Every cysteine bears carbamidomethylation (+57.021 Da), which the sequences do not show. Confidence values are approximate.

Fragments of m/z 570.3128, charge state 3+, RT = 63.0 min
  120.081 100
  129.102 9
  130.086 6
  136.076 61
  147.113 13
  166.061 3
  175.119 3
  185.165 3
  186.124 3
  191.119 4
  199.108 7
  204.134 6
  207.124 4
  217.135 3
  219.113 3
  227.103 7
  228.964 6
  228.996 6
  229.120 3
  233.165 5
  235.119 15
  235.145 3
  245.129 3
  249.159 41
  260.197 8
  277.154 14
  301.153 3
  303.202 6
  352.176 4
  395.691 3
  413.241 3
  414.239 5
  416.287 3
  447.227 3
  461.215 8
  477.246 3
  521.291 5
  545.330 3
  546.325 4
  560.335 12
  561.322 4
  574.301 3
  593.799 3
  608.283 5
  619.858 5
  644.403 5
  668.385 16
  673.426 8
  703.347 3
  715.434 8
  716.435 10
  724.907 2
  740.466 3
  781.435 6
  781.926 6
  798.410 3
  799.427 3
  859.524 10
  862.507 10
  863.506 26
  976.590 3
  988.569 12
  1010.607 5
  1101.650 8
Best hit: FPEPHIESVLSNVIK
Certainty: very strong
Modifications: none
Calculated monoisotopic mass: 1707.9196 Da
Mass error: -1.8 ppm
Matched intensity: 43%
Backbone bonds with an ion: 11 of 14
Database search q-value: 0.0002
Observed mass: 1707.917 Da
Order not shown by the fragments: S8-V9, S11-V13
Assigned peaks:
- 147.113: y1
- 260.197: y2
- 560.335: y5
- 673.426: y6
- 859.524: y8
- 988.569: y9
- 1101.650: y10
- 619.858: y11++
- 668.385: y12++
- 781.435: y14++
- 521.291: y14+++
- 245.129: b2
- 608.283: b5
- 129.102: y1-H2O
- 130.086: y1-NH3
- 217.135: a2
- 301.153: internal SNV
- 461.215: internal PEPH
- 477.246: internal EPHI
- 574.301: internal PEPHI
- 120.081: immonium F
Probably co-isolated: YLFAVELVGK [z=2] - y2 204.134, b2 277.154, y3 303.202, y4 416.287, y5 545.330, y7 715.434, y8 862.507

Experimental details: Proteolytic enzyme: trypsin. Instrument = Orbitrap Exploris 480; fragmentation = HCD.